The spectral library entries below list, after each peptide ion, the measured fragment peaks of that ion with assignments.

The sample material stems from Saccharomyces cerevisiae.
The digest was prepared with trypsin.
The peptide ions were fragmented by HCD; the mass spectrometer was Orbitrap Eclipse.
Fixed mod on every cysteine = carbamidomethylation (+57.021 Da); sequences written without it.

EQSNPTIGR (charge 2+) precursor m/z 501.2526
166.0611 4
171.1110 3 int IG
175.1183 3 y1
181.6392 7
199.1068 2 int PT
202.0812 6 int SN
211.5319 2
212.1020 10 int NP
223.0699 4
223.1557 3
225.8160 3
226.1182 4
232.1394 25 y2
234.1232 5
240.0966 36 b2-H2O
241.0786 4 b2-NH3
251.1492 9
258.1071 9 b2
261.1551 8
272.1645 10 y5(2+)
310.1032 4
312.1597 9
327.1293 7 b3-H2O
345.2223 12 y3
350.2177 4
352.1645 3
355.6772 3
361.1132 3
364.0878 3
378.1406 10
379.1308 3
396.1510 6
424.1479 4
445.2108 12
446.2718 11 y4
483.7289 3
493.2291 3
525.3140 6 y5-H2O
526.3085 5
543.3233 100 y5
612.3506 3
640.3448 3 y6-NH3
653.2876 6
657.3669 16 y6
742.3433 4
744.3975 62 y7
744.5102 2
752.3552 16 b7-H2O
755.3687 4
883.4112 3
884.4262 4
987.8845 3
1195.3582 3
Certainty: 99%

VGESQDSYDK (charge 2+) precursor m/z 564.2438
157.0961 17 b2
159.0760 4 int GE-CO
181.6290 10
187.0701 6 int GE
187.1079 2
187.1437 3
216.0953 3 int SQ
217.0806 3 int ES
233.0901 3
240.1629 2
250.1174 12
258.1422 3 a3
262.1390 9 y2
265.0840 3
269.7531 2
274.1030 5 int GES
283.5171 3
286.1390 7 b3
309.1207 3
379.0454 3
418.3939 3
425.2032 4 y3
439.1932 3
500.2847 7
512.2342 16 y4
555.2755 6
627.2595 18 y5
738.2930 10 y6-NH3
742.3730 4
751.3021 8
755.3227 10 y6
799.3858 3
842.3506 46 y7
850.3702 15
862.4280 6
953.3740 5 y8-H2O
971.3926 22 y8
1010.4133 7
1011.3896 4 y9-NH3
1028.4147 100 y9
Certainty: 99%

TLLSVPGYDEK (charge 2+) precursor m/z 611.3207
151.3366 2
173.1286 3 int LS-CO
180.8829 2
181.6284 7
185.1621 2
187.1255 3
187.1430 67 a2
197.1273 2 b2-H2O
199.0714 2
199.1792 11 int LL-CO
199.1979 2
201.1224 7 int LS
215.1178 3
215.1380 40 b2
216.0967 3
219.1480 3
227.0671 3
227.1742 5 int LL
244.0916 13
246.1082 2
258.1422 3 y2-H2O
260.1957 3
261.1226 4
269.1827 3
270.1428 4
275.1746 3
276.1540 4 y2
282.1801 8
328.2208 7 b3
341.0930 3
342.2039 3
343.1585 5
365.2181 5
383.2309 3
397.2435 9 b4-H2O
407.7852 3
415.2561 3 b4
433.1696 11 int PGYD
496.3170 3 b5-H2O
515.5178 3
548.3212 4
562.2135 7 int PGYDE
580.2217 5
598.2734 3
598.7840 4
602.8263 3
690.3099 8 y6-H2O
708.3181 100 y6
708.4340 2
716.4171 4
748.4335 5
751.3414 3
762.3852 3
766.4048 9
807.3867 14 y7
879.4879 9
894.4194 30 y8
978.5585 5
995.4213 13
1007.5016 42 y9
Certainty: 99%

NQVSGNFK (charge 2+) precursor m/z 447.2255
164.5184 7
173.1277 69
181.6408 31
201.1227 11
209.0563 10
226.0807 19 b2-NH3
234.1444 11
243.1082 34 b2
261.1562 9
294.1787 18 y2
304.4893 9
308.1265 11
327.1294 11
336.4216 10
346.1429 8
429.7071 15
465.2429 24 y4
552.2770 100 y5
589.5184 8
648.2877 11
651.3450 67 y6
691.3620 18
692.3633 39
762.3724 12 y7-NH3
1133.0382 9
Certainty: 99%